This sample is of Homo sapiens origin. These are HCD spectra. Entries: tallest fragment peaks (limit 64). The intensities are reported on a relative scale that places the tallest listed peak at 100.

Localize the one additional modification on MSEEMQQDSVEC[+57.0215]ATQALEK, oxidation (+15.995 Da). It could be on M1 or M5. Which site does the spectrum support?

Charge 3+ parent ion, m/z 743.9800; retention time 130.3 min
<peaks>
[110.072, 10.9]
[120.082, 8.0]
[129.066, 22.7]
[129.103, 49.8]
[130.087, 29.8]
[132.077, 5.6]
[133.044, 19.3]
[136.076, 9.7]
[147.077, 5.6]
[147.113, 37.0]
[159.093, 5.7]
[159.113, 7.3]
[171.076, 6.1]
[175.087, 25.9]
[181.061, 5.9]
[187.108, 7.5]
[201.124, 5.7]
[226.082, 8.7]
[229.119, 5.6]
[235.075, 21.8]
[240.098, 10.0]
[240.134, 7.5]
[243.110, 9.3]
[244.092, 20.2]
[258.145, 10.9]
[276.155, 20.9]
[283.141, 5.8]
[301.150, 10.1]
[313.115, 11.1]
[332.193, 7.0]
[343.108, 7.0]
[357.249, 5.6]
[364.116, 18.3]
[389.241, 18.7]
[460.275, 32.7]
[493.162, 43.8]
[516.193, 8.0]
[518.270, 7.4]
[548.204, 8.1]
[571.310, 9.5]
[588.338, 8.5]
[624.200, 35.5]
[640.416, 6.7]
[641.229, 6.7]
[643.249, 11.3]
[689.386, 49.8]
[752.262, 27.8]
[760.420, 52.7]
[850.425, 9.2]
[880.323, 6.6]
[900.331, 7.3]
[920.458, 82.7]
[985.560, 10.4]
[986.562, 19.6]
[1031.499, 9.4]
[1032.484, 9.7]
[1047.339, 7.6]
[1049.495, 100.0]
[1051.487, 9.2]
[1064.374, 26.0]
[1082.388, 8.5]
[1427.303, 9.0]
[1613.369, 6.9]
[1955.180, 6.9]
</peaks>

M[+15.9949]SEEMQQDSVEC[+57.0215]ATQALEK, with M1 as the site. The evidence from b2+ at 235.075, b3+ at 364.116 and b4+ at 493.162 fits M1 and not M5.

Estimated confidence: almost certain
Identified fragments:
129.103	y1-H2O+
130.087	y1-NH3+
133.044	immonium C(cam)
147.113	y1+
159.113	int(SV-CO)
171.076	b2-CH4SO+
187.108	int(SV)
201.124	int(VE-CO)
229.119	int(VE)
235.075	b2+
244.092	int(QD)
258.145	y2-H2O+
276.155	y2+
283.141	int(ATQ-H2O)
301.150	int(ATQ)
364.116	b3+
389.241	y3+
460.275	y4+
493.162	b4+
571.310	y5-NH3+
588.338	y5+
624.200	b5+
689.386	y6+
752.262	b6+
760.420	y7+
880.323	b7+
920.458	y8+
1031.499	y9-H2O+
1032.484	y9-NH3+
1049.495	y9+
1064.374	b9-H2O+
1082.388	b9+